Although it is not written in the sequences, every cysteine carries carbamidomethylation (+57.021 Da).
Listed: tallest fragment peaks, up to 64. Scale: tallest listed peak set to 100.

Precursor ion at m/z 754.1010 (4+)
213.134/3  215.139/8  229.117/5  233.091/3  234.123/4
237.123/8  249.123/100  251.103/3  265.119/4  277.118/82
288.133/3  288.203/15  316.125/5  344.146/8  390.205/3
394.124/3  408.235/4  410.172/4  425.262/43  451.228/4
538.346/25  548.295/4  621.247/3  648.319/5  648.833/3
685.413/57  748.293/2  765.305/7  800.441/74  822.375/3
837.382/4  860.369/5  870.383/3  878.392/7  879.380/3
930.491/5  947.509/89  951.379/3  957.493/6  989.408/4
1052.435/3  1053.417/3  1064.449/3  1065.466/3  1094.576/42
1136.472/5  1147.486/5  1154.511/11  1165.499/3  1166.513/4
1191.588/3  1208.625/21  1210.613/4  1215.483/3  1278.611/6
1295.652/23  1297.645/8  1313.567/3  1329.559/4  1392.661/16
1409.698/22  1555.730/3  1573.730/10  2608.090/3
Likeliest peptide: FEIDDYNKEWTYNSNFFDFIHLR
Match confidence: confident, 99%
Molecular formula: C142H189N33O41
Calculated monoisotopic mass: 3012.3719 Da
Error: +1.0 ppm
Protein match: S-adenosyl-L-methionine-dependent methyltransferase (SMACR_12885, A0A8S8ZH62)
Location: 170-192
Species: Sordaria macrospora
Observed mass: 3012.375 Da
Assigned peaks: 213.134 y3++, 229.117 int ID, 237.123 int TY-CO, 249.123 a2, 265.119 int TY, 277.118 b2, 288.133 int WT, 288.203 y2, 316.125 int NSN, 344.146 int IDD, 390.205 b3, 394.124 int DDY, 408.235 y3-NH3, 410.172 int FFD, 425.262 y3, 538.346 y4, 685.413 y5, 765.305 b6-H2O, 800.441 y6, 930.491 y7-NH3, 947.509 y7, 1094.576 y8, 1191.588 y9-NH3, 1208.625 y9, 1295.652 y10, 1392.661 y11-NH3, 1409.698 y11, 1555.730 y12-NH3

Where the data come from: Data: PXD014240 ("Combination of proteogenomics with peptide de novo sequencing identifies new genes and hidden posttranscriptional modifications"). The sample was taken from Sordaria macrospora. The sample: strain: R19027 (wild type); genotype: wild type; genome: PRJNA391581; material: mycelium; time: 7 days; medium: BMM liquid medium; method: trypsin digestion, pH 8. Enzyme used for proteolysis: trypsin.